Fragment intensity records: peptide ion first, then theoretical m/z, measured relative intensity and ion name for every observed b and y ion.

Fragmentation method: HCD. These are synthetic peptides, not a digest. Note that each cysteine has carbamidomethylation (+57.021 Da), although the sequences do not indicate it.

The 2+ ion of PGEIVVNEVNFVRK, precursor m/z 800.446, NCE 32
147.113 / 12 [y1]
155.081 / 19 [b2]
284.124 / 100 [b3]
303.214 / 9 [y2]
397.208 / 80 [b4]
402.282 / 5 [y3]
496.277 / 49 [b5]
549.351 / 7 [y4]
595.345 / 18 [b6]
602.346 / 4 [y10^2]
658.888 / 7 [y11^2]
663.394 / 15 [y5]
723.409 / 5 [y12^2]
727.394 / 5 [b13^2]
751.920 / 9 [y13^2]
762.462 / 20 [y6]
838.430 / 4 [b8]
891.505 / 16 [y7]
1005.548 / 67 [y8]
1104.616 / 78 [y9]
1203.684 / 60 [y10]
1316.769 / 12 [y11]
1502.833 / 7 [y13]

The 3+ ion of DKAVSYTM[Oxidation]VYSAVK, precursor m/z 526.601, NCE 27
147.113 / 68 [y1]
244.129 / 12 [b2]
246.181 / 10 [y2]
284.160 / 8 [y5^2]
315.166 / 7 [b3]
317.218 / 8 [y3]
333.695 / 4 [y6^2]
383.193 / 10 [b7^2]
404.250 / 33 [y4]
407.212 / 23 [y7^2]
414.235 / 28 [b4]
456.710 / 10 [b8^2]
457.736 / 33 [y8^2]
501.267 / 17 [b5]
539.268 / 4 [y9^2]
567.314 / 100 [y5]
582.784 / 2 [y10^2]
632.318 / 4 [y11^2]
664.330 / 35 [b6]
666.382 / 88 [y6]
765.378 / 11 [b7]
813.417 / 38 [y7]
912.413 / 16 [b8]
914.465 / 13 [y8]
1011.482 / 3 [b9]

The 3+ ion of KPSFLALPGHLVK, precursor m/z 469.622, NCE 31
147.113 / 12 [y1]
157.097 / 8 [b3^2]
226.155 / 4 [b2]
246.181 / 3 [y2]
248.666 / 2 [y4^2]
287.173 / 2 [b5^2]
313.187 / 1 [b3]
322.692 / 2 [b6^2]
325.703 / 54 [y6^2]
359.265 / 4 [y3]
382.245 / 1 [y7^2]
460.255 / 10 [b4]
496.324 / 6 [y4]
524.801 / 3 [b10^2]
553.346 / 13 [y5]
573.340 / 21 [b5]
581.343 / 1 [b11^2]
639.882 / 2 [y12^2]
644.377 / 91 [b6]
650.398 / 100 [y6]
757.461 / 16 [b7]
763.482 / 5 [y7]
834.520 / 4 [y8]
911.535 / 1 [b9]

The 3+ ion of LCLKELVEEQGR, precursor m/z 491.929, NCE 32
175.119 / 6 [y1]
180.603 / 1 [y3^2]
232.140 / 14 [y2]
245.124 / 1 [y4^2]
274.122 / 27 [b2]
309.646 / 1 [y5^2]
322.675 / 2 [b5^2]
359.180 / 1 [y6^2]
360.199 / 28 [y3]
379.217 / 4 [b6^2]
387.206 / 7 [b3]
428.752 / 1 [b7^2]
489.242 / 49 [y4]
515.301 / 3 [b4]
544.291 / 14 [y9^2]
600.833 / 10 [y10^2]
618.284 / 100 [y5]
644.344 / 22 [b5]
680.848 / 27 [y11^2]
717.353 / 27 [y6]
757.428 / 27 [b6]
830.437 / 17 [y7]
856.496 / 5 [b7]
959.479 / 25 [y8]
985.539 / 1 [b8]
1087.574 / 5 [y9]

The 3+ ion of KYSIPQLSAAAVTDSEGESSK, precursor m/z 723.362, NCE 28
147.113 / 4 [y1]
234.145 / 4 [y2]
292.166 / 2 [b2]
321.177 / 13 [y3]
359.200 / 5 [b6^2]
362.161 / 1 [y7^2]
379.198 / 2 [b3]
415.742 / 4 [b7^2]
459.258 / 7 [b8^2]
470.199 / 6 [y9^2]
492.282 / 42 [b4]
494.777 / 10 [b9^2]
507.241 / 15 [y5]
519.733 / 5 [y10^2]
530.295 / 19 [b10^2]
555.251 / 1 [y11^2]
565.814 / 17 [b11^2]
589.334 / 2 [b5]
590.770 / 1 [y12^2]
615.348 / 5 [b12^2]
636.284 / 9 [y6]
665.872 / 6 [b13^2]
717.393 / 17 [b6]
723.316 / 29 [y7]
830.477 / 8 [b7]
838.342 / 45 [y8]
838.902 / 6 [y17^2]
917.509 / 5 [b8]
939.390 / 100 [y9]
988.546 / 13 [b9]
1038.459 / 36 [y10]
1059.583 / 15 [b10]
1109.496 / 22 [y11]
1130.620 / 32 [b11]
1180.533 / 10 [y12]
1229.689 / 5 [b12]
1251.570 / 4 [y13]
1338.602 / 4 [y14]